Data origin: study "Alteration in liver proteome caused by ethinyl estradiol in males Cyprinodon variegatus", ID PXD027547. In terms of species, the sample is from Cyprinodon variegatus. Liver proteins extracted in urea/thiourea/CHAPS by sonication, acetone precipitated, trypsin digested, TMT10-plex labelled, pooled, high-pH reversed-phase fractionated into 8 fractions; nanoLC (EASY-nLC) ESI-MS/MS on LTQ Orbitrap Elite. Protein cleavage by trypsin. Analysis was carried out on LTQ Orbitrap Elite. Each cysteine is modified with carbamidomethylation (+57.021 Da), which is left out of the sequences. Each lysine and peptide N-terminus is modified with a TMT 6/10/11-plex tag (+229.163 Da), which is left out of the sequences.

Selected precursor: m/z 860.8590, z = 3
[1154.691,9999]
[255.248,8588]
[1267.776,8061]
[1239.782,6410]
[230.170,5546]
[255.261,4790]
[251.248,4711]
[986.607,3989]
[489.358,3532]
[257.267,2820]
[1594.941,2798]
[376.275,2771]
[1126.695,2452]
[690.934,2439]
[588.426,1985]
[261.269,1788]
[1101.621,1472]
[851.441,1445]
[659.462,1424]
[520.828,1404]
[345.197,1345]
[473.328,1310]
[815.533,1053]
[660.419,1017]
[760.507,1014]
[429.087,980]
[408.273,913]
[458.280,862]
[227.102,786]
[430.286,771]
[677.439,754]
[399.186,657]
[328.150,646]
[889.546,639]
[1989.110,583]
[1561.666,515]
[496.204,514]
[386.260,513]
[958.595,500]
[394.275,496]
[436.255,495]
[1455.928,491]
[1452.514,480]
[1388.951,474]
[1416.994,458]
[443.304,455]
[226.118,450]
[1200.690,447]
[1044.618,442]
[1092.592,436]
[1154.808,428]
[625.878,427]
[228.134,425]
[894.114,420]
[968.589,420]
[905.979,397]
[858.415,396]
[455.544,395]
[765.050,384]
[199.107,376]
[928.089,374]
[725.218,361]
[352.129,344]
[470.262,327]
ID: DIKPQNLLVDPETAVLK - 99%
Modifications: only the fixed ones
Molecular formula: C109[13C]12H205N24[15N]3O33
Theoretical neutral mass: 2579.5507 Da
Precursor error: +1.7 ppm
Bond coverage: 15 of 16
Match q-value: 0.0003
Observed mass: 2579.555 Da
Residues whose order the peaks leave open: P4-Q5
Annotated peaks: internal-PE-CO 199.107; internal-PQ 226.118; internal-PE 227.102; internal-NL 228.134; intact tag 230.170; internal-PET 328.150; b1 345.197; y1 376.275; internal-PETA 399.186; b3^2+ 408.273; a2 430.286; b2 458.280; y2 489.358; b5^2+ 520.828; y3 588.426; b7-NH3^2+ 625.878; y4 659.462; b8^2+ 690.934; y5 760.507; b3 815.533; y6 889.546; y7-H2O 968.589; y7 986.607; y8 1101.621; a6 1126.695; b6 1154.691; y9 1200.690; a7 1239.782; b7 1267.776; b10 1594.941